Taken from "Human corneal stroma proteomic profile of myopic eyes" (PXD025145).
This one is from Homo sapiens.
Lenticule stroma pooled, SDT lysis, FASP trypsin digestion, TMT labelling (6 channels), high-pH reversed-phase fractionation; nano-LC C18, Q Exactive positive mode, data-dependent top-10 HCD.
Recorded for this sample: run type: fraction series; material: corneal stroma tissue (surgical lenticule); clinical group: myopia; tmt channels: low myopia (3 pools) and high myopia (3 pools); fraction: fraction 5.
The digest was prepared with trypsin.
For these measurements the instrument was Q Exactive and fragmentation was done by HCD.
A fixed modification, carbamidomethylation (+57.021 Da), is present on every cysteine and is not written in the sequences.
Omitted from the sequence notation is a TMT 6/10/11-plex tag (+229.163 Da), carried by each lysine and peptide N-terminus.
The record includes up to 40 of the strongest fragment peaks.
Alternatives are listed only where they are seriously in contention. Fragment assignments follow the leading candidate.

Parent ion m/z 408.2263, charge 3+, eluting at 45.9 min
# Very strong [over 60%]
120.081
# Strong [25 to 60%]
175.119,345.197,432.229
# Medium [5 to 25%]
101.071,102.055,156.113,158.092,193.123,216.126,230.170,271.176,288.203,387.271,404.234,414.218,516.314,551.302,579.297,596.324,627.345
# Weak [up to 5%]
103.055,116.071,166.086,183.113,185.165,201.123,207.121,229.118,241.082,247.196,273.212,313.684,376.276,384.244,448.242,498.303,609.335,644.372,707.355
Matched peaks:
120.08: imm F
432.23: b2
175.12: y1
345.20: b1
404.23: a2
516.31: y4
387.27: y3
288.20: y2
551.30: a3
101.07: imm Q
627.35: y5-NH3
579.30: b3
271.18: y2-NH3
158.09: y1-NH3
230.17: cleaved tag
414.22: b2-H2O
102.06: imm E
201.12: int(EV-CO)
644.37: y5
498.30: y4-H2O
229.12: int(EV)
313.68: y5-H2O²⁺
707.36: b4
Interpretation: DSFQEVLR
Match probability: 99%
Modified residues: only the fixed ones | Elemental formula: C51[13C]4H88N13[15N]O17 | Theoretical neutral mass: 1221.6556 Da | Precursor mass error: +1.2 ppm | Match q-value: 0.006 | From protein: Collagen alpha-3(VI) chain (COL6A3, P12111) | Organism: Homo sapiens | Precursor neutral mass: 1221.657 Da